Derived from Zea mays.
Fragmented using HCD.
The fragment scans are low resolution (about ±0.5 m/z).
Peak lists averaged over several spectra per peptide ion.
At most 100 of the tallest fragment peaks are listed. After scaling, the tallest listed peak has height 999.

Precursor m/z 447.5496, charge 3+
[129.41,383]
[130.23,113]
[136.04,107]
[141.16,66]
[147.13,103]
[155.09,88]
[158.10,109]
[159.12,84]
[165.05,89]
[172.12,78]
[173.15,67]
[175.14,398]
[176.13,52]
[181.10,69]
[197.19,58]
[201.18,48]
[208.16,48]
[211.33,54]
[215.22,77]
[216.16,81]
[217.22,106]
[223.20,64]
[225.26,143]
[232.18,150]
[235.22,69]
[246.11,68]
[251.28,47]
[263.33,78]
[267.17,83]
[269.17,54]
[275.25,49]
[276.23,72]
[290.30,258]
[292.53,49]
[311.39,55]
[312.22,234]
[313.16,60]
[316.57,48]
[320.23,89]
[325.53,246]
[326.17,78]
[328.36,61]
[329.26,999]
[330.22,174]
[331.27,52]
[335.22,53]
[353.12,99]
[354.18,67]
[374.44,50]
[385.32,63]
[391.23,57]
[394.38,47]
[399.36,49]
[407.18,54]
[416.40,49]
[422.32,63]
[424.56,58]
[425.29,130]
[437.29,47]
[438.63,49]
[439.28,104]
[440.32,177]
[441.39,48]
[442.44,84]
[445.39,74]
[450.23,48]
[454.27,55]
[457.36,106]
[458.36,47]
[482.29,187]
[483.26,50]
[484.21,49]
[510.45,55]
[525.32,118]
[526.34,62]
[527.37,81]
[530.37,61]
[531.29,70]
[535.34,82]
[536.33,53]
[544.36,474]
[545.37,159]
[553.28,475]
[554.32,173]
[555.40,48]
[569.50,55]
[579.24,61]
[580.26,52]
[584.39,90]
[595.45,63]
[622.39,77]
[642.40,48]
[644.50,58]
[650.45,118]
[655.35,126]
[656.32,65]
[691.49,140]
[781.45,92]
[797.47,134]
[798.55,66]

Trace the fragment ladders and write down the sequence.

Converting the precursor at m/z 447.5496 (3+) to neutral mass gives 1339.627 Da.

From the C-terminus, the y series, with water plus one proton (19.018) as its origin:
y1 175.14: +156.12 = R
y2 232.18: +57.04 = G
y3 329.26: +97.08 = P
y4 457.36: +128.10 = K/Q
y5 544.36: +87.00 = S
y6 691.49: +147.13 = F
Last y ion to whole peptide (MH+): 649.14 = a stretch that the mass alone does not identify

b ladder as read from the N-terminus, with a proton (1.007) as the base:
b(n) 216.16: +215.15 = a gap that may be K/Q + S, or N + T (this step gives no order)
b(n) 482.29: +266.13 = a gap that may be C + Y, or E + H (this step gives no order)
b(n) 553.28: +70.99 = A
b(n) 650.45: +97.17 = P
b(n) 797.47: +147.02 = F

What the steps support is [gap 215.15][gap 266.13]APFS(K/Q)PGR; they leave the rest open.

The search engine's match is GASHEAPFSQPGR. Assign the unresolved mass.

215.15 = GAS (calculated 215.091)
266.13 = HE (calculated 266.102)
Calculated mass 1339.627 Da; observed 1339.627 Da.

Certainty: very strong, 99%
Peak assignments: {"175.14": "y1", "232.18": "y2", "329.26": "y3", "457.36": "y4", "544.36": "y5", "691.49": "y6", "642.40": "y12(2+)", "216.16": "b3", "482.29": "b5", "553.28": "b6", "650.45": "b7", "797.47": "b8", "312.22": "y3-17", "439.28": "y4-18", "440.32": "y4-17", "527.37": "y5-17", "335.22": "b4-18", "535.34": "b6-18", "441.39": "y4-17 13C", "483.26": "b5 13C", "545.37": "y5 13C", "554.32": "b6 13C", "798.55": "b8 13C"}